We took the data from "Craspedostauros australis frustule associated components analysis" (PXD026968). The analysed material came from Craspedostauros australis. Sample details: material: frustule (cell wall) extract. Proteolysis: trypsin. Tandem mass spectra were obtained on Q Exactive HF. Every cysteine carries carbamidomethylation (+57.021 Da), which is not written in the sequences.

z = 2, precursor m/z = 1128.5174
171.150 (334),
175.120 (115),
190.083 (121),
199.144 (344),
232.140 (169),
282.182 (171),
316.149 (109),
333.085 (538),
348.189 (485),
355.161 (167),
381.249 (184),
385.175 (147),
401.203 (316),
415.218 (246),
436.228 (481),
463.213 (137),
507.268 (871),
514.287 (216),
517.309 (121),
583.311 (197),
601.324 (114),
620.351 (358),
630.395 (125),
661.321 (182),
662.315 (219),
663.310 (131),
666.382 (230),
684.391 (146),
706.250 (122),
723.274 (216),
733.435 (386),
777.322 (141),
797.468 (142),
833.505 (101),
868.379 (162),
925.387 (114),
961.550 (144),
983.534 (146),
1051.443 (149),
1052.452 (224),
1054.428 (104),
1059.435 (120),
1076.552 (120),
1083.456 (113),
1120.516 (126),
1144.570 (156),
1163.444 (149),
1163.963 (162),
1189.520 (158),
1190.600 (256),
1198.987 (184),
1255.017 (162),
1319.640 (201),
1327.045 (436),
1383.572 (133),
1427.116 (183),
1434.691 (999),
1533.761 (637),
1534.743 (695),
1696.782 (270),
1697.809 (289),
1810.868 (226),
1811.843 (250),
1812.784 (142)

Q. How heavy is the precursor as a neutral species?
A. Taking the proton mass 1.00728 off the m/z and then multiplying by 2 gives 2255.020 Da.

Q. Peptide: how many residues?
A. Number of residues: 20.

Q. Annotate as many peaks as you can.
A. 175.120 y1, 232.140 y2, 436.228 y4, 507.268 y5, 620.351 y6, 733.435 y7, 961.550 y9, 1076.552 y10, 1190.600 y11, 1319.640 y12, 1434.691 y13, 1533.761 y14, 1810.868 y16, 333.085 b3, 723.274 b6, 706.250 b6-NH3, 1163.444 b10-NH3

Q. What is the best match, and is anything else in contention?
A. DGCLNYVDENDEVLIAGFGR
Certainty: confident, 99%